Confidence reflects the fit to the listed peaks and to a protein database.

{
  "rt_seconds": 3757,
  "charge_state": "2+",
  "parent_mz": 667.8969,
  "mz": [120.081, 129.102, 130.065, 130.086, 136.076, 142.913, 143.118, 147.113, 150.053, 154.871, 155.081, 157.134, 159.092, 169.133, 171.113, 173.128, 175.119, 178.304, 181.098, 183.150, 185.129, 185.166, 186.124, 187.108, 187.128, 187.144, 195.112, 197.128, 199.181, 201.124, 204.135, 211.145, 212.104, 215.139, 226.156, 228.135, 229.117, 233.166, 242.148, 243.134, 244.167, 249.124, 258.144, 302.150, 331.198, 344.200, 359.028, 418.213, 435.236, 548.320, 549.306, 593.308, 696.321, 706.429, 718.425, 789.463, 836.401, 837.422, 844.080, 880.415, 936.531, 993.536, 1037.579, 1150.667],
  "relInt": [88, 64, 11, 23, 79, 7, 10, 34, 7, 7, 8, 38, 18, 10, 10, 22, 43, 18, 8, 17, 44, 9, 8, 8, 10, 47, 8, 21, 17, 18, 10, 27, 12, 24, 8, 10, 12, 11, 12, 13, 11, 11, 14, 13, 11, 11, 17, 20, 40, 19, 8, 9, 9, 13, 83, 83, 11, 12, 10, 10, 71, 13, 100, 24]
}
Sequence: ALITFAGLIPYR
Probability correct: 99%
Chemical formula: C65H103N15O15; Monoisotopic mass: 1333.7758 Da; Mass error: +2.6 ppm; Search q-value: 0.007; Measured neutral mass: 1333.779 Da; Stretches of unproven order: A1-L2, G7-L8, P10-Y11
Peak annotations: 120.081 -> imm(F), 136.076 -> imm(Y), 143.118 -> internal GL-CO, 157.134 -> a2, 171.113 -> internal GL, 175.119 -> y1, 183.150 -> internal IP-CO, 185.129 -> b2, 187.144 -> internal IT-CO, 197.128 -> internal IT-H2O, 211.145 -> internal IP, 215.139 -> internal IT, 242.148 -> internal AGL, 249.124 -> internal TF, 418.213 -> y3-NH3, 435.236 -> y3, 548.320 -> y4, 718.425 -> y6, 789.463 -> y7, 936.531 -> y8, 1037.579 -> y9, 1150.667 -> y10

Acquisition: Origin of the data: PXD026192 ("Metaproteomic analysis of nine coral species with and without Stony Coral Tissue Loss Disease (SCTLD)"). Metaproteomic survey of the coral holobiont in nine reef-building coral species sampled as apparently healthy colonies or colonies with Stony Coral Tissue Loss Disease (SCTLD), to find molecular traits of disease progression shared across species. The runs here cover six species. Sample details: organism: Pseudodiploria clivosa; material: coral nubbin (tissue with skeleton). The protease here was trypsin. Run on Orbitrap Fusion Lumos.